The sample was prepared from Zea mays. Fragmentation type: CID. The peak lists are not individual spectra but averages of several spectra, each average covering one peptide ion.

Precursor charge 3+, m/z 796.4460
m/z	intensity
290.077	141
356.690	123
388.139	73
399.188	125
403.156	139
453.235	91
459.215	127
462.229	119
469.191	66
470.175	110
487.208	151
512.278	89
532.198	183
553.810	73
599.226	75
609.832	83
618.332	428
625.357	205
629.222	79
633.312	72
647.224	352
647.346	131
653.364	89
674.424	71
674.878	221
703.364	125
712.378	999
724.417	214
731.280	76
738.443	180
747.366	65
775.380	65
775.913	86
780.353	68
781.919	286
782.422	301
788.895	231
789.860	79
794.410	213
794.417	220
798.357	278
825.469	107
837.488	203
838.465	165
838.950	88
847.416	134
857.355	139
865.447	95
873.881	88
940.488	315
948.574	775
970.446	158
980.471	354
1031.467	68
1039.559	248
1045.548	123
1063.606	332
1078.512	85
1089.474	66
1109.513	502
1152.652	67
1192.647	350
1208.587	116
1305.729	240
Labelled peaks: y6 (712.378), y6^2 (356.690), y7 +L (825.469), y8 +D (940.488), y9 +V (1039.559), y10 +I (1152.652), y14^2 (775.913), b6 (674.424), b7 +Y (837.488), b10^2 +PAT (553.810), b11^2 +E (618.332), b12^2 +I (674.878), b13^2 +V (724.417), b14^2 +D (781.919), b15^2 +L (838.465), y8-NH3^2 (462.229), b11-NH3^2 (609.832), internal PATE (399.188), b14^2 13C (782.422)
Best hit: KPVLHVYPATEIVDLPGFHVR, probability 90%
Matched intensity: 36%; Stretches of unproven order: K1-V6, P8-T10, P16-R21